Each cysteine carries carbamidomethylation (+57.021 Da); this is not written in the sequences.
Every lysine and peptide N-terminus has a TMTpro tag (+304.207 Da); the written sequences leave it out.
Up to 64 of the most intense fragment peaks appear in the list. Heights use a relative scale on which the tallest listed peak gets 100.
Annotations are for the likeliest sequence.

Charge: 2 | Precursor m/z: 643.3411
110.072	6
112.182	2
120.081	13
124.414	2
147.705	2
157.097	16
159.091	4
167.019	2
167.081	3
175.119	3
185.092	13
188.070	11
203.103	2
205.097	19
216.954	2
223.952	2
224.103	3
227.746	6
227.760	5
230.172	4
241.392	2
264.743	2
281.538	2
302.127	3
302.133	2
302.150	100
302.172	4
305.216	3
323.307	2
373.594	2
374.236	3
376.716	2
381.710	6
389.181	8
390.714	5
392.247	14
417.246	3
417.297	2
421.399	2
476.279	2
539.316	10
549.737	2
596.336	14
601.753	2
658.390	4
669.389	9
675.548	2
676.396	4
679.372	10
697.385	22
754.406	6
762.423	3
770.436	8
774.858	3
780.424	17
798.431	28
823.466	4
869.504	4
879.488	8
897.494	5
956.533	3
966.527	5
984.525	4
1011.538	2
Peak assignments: 120.081 is immonium F, 157.097 is int(SP-CO), 159.091 is immonium W, 167.081 is int(SP-H2O), 185.092 is int(SP), 203.103 is int(TT), 205.097 is y1, 302.150 is y2, 302.172 is int(TTV), 305.216 is whole tag, 389.181 is y3, 392.247 is b1, 539.316 is b2, 596.336 is b3, 669.389 is a4, 679.372 is b4-H2O, 697.385 is b4, 770.436 is a5, 780.424 is b5-H2O, 798.431 is b5, 869.504 is a6, 879.488 is b6-H2O, 897.494 is b6, 956.533 is a7, 966.527 is b7-H2O, 984.525 is b7
Peptide candidates:
1. SFGTTVSPW (confidence 99%)
Modifications: only the fixed ones | Chemical formula: C54[13C]7H89N11[15N]2O17 | Share of listed intensity explained: 73% | Organism: Homo sapiens | Stretches of unproven order: none

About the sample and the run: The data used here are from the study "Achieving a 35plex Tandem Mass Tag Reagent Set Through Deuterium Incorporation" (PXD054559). The specimen is from Homo sapiens. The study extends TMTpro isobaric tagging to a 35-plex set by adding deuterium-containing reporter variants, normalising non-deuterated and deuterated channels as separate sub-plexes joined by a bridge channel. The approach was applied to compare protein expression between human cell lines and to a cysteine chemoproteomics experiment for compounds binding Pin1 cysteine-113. Sample conditions: material: cells. Cleavage enzyme: trypsin. Which fragmentation method? HCD.